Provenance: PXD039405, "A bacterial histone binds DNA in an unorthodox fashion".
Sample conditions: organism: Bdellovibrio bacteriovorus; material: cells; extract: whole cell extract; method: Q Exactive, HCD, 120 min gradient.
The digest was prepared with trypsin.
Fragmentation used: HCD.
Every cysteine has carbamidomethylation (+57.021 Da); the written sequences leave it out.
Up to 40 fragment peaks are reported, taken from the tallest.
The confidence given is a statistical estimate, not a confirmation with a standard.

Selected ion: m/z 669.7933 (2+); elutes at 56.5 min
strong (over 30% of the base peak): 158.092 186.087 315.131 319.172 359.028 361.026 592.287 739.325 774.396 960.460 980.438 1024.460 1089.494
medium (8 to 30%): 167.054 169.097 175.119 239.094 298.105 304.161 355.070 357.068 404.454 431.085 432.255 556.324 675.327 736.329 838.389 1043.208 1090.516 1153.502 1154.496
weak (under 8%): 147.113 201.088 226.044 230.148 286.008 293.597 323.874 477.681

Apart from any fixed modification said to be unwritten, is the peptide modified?
Yes, this peptide has oxidation on M7.

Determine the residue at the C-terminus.
R = arginine.

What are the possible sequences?
NAEGEVM(ox)CIGSR
ID confidence: confident
Other candidates: nothing close

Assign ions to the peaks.
* 158.092 = a_2
* 175.119 = y_1
* 186.087 = b_2
* 298.105 = b_3-NH3
* 315.131 = b_3
* 319.172 = y_3
* 432.255 = y_4
* 592.287 = y_5
* 675.327 = y_6-CH4SO
* 739.325 = y_6
* 774.396 = y_7-CH4SO
* 838.389 = y_7
* 960.460 = y_9-CH4SO
* 1024.460 = y_9
* 1089.494 = y_10-CH4SO
* 1153.502 = y_10
* 1154.496 = y_10 iso1

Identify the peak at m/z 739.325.
m/z 739.325 is due to y_6, that is, the last 6 residues (MCIGSR), charge 1+.